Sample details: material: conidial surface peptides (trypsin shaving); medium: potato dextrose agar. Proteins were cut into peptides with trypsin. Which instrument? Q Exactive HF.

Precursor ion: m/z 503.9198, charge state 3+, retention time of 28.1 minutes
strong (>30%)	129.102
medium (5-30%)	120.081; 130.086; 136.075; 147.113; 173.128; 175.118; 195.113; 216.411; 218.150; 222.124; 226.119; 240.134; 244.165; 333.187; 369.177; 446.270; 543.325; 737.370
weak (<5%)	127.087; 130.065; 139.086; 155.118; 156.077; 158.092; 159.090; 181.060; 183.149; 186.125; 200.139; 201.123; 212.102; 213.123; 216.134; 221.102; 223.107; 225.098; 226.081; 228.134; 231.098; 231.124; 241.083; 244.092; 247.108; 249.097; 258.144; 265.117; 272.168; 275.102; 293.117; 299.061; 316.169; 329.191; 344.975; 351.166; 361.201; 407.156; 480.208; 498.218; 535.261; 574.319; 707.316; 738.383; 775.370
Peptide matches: {"EKEEKEYENLAK": 0.90}
Mods: none
Elemental formula: C65H104N16O25
Monoisotopic mass: 1508.7359 Da
Intensity explained: 49%
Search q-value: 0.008
Observed mass: 1508.738 Da
Order taken from the database: E1-K2, E3-Y7, E8-L10
Peak assignments: 129.102 = y1-18; 130.086 = y1-17; 136.075 = Imm-Y; 147.113 = y1; 200.139 = y2-18; 201.123 = y2-17; 218.150 = y2; 240.134 = b2-18; 258.144 = b2; 369.177 = b3-18; 407.156 = YEN internal; 498.218 = b4-18; 574.319 = y5